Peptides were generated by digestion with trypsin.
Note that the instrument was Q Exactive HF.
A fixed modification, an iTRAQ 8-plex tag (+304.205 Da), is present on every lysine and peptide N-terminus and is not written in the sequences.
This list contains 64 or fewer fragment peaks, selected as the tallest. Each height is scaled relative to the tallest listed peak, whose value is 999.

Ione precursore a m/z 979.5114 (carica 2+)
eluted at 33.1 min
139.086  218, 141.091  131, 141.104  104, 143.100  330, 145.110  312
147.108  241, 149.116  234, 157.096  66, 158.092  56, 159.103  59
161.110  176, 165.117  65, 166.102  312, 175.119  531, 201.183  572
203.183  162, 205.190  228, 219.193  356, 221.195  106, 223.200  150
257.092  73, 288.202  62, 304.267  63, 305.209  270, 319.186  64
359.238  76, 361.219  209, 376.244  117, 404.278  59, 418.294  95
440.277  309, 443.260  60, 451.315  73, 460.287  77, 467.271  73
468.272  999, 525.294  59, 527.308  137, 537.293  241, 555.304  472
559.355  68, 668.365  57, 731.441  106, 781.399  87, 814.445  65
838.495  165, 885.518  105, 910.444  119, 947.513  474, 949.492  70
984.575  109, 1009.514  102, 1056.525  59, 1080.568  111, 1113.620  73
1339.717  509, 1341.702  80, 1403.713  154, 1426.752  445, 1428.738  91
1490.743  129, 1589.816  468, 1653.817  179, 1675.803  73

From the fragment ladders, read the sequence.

With m/z 979.5114 and charge 2+, the precursor has a neutral mass of 1957.008 Da.

y-ion ladder, read starting at the C-terminus, from H2O plus a proton (19.018):
y1 175.119: +156.101 = R
y2 288.202: +113.083 = L/I
y3 359.238: +71.036 = A
y4 460.287: +101.049 = T
y5 559.355: +99.068 = V
y7 731.441: +172.086 = maybe A + T; order not shown
y 1403.713: +672.272 = an unassigned stretch
y 1490.743: +87.030 = S
From: last y ion; to: whole peptide (MH+); difference: 467.27 = Y with the terminal +304.21

Series: b; read from: N-terminus; start: a proton (1.007):
b1 468.272: +467.265 = Y with the terminal +304.21
b2 555.304: +87.032 = S
b4 781.399: +226.095 = maybe E + P; order not shown
b5 910.444: +129.045 = E
b6 1009.514: +99.070 = V

b 1009.514 plus y 731.441 differs from the neutral mass plus two protons by 218.07 = maybe A + M(+15.99), or M + S; order not shown

These singly charged ions give only part of the sequence: YS<226.095>EV<218.07><172.086>VTALR. L stands for leucine or isoleucine, which have the same mass.

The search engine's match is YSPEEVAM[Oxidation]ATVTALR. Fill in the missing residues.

226.095: PE, 226.095 by calculation
218.07: AM[Oxidation], 218.073 by calculation
172.086: AT, 172.085 by calculation
Whole peptide: calculated 1957.013 Da, measured 1957.008.

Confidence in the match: 99%
Interpreted peaks:
- y1-NH3, 158.092
- y1, 175.119
- y2, 288.202
- tag ion, 305.209
- y3, 359.238
- a1, 440.277
- y4-NH3, 443.260
- y4, 460.287
- b1, 468.272
- a2, 527.308
- b2-H2O, 537.293
- b2, 555.304
- y5, 559.355
- y7, 731.441
- b4, 781.399
- y9-CH4SO, 885.518
- b5, 910.444
- prec-CH4SO^2, 947.513
- y10-CH4SO, 984.575
- b6, 1009.514
- y11-CH4SO, 1113.620
- y13-CH4SO, 1339.717
- y13, 1403.713
- y14-CH4SO, 1426.752
- y14, 1490.743